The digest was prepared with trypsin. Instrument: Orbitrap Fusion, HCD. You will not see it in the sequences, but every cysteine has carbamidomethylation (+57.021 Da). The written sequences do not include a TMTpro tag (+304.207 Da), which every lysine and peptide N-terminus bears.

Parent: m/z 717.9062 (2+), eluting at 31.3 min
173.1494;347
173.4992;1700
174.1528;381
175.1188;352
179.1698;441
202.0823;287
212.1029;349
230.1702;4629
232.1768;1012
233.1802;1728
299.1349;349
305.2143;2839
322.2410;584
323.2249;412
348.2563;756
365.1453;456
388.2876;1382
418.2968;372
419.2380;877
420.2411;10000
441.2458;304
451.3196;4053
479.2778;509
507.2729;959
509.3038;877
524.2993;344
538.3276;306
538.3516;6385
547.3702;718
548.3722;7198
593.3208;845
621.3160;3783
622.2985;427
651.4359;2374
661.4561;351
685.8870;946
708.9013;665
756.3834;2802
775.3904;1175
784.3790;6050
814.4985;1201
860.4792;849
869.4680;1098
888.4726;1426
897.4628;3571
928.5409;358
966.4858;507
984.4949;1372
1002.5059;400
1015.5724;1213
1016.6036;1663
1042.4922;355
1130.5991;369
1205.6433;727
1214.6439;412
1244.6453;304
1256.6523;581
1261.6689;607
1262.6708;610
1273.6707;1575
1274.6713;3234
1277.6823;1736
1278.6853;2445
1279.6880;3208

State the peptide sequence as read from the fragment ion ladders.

Precursor at m/z 717.9062 and 2+, hence neutral mass 1433.798 Da.

y ions read from the C-terminal end; the starting point is water plus a proton (19.018):
y1 451.3196: +432.3018 = K(+304.21)
y2 538.3516: +87.0320 = S
y3 651.4359: +113.0843 = L/I
y4 814.4985: +163.0626 = Y
y5 928.5409: +114.0424 = N
y6 1015.5724: +87.0315 = S
Last y -> MH+ (whole peptide): 419.23 = D with the terminal +304.21

The b series is read from the N-terminus and starts from a proton (1.007):
b1 420.2411: +419.2338 = D with the terminal +304.21
b2 507.2729: +87.0318 = S
b3 621.3160: +114.0431 = N
b4 784.3790: +163.0630 = Y
b5 897.4628: +113.0838 = L/I
b6 984.4949: +87.0321 = S
Step from the final b ion to the whole peptide (MH+ - H2O): 432.30 = K(+304.21)

The peptide DSNYISK is the match, with a theoretical mass of 1433.801 Da. The steps do not tell L from I, so the letters chosen there are not shown by the ladders.

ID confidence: 99%
Annotation:
202.0823 SN internal
305.2143 whole tag
365.1453 SNY internal
420.2411 b1
451.3196 y1
479.2778 a2
507.2729 b2
538.3516 y2
593.3208 a3
621.3160 b3
651.4359 y3
708.9013 p-H2O++
756.3834 a4
784.3790 b4
814.4985 y4
869.4680 a5
897.4628 b5
928.5409 y5
966.4858 b6-H2O
984.4949 b6
1015.5724 y6